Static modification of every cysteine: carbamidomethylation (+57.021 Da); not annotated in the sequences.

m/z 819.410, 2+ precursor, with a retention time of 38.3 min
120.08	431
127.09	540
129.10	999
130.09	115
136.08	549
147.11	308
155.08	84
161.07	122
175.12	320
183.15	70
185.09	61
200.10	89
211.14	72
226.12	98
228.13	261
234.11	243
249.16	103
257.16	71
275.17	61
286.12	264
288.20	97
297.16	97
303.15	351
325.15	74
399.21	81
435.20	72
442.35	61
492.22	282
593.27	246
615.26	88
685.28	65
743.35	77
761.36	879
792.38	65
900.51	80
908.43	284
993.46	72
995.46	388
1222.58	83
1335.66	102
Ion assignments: 129.10 (y1-H2O); 761.36 (y7); 120.08 (F immonium); 995.46 (y9); 303.15 (b2); 147.11 (y1); 908.43 (y8); 492.22 (y4); 286.12 (b2-NH3); 228.13 (internal LN); 593.27 (y5); 130.09 (y1-NH3); 1335.66 (y12); 615.26 (internal PATGCQ); 1222.58 (y11); 399.21 (b3-NH3); 743.35 (y7-H2O); 435.20 (y3); 257.16 (y2-H2O); 275.17 (y2)
Putative peptide: (+43.01)-MKLNISFPATGCQK
How sure: 0.99
PTMs: carbamylation on the N-terminus; Theoretical neutral mass: 1636.8065 Da; Intensity explained: 65%; Cleavages seen: 10 of 13; Residues the ladder does not order: M1-K2, N4-I5, P8-A9

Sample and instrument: The sample derives from Homo sapiens. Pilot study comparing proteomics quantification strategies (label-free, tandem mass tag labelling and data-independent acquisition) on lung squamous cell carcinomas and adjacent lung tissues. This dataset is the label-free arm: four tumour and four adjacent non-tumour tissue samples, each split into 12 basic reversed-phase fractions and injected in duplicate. Enzymatic digestion was performed using trypsin. Frag. method: HCD.